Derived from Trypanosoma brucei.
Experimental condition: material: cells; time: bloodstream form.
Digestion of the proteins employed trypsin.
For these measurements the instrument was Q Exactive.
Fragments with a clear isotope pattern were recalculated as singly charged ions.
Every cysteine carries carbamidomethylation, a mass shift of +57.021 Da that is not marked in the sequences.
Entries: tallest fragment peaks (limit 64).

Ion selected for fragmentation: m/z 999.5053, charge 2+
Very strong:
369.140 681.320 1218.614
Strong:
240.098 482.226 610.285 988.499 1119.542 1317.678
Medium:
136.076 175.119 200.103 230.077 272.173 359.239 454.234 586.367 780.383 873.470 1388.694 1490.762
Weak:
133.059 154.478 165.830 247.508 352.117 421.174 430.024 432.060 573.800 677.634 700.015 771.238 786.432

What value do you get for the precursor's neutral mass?
1996.996 Da, i.e. (m/z − 1.00728) × 2.

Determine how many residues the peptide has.
Length: 18 residues.

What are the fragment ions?
681.32 -> b(6)+, 369.14 -> b(3)+, 1218.61 -> y(11)+, 1119.54 -> y(10)+, 482.23 -> b(4)+, 240.10 -> b(2)+, 1317.68 -> y(12)+, 988.50 -> y(9)+, 610.29 -> b(5)+, 1388.69 -> y(13)+, 175.12 -> y(1)+, 780.38 -> b(7)+, 359.24 -> y(3)+, 873.47 -> y(8)+, 586.37 -> y(5)+, 200.10 -> int QA, 786.43 -> y(7)+, 352.12 -> b(3)-NH3+

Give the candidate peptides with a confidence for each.
(-17.03)-QQELQAVVMDSAEQVALR
Conf.: very high
Other possibilities: nothing close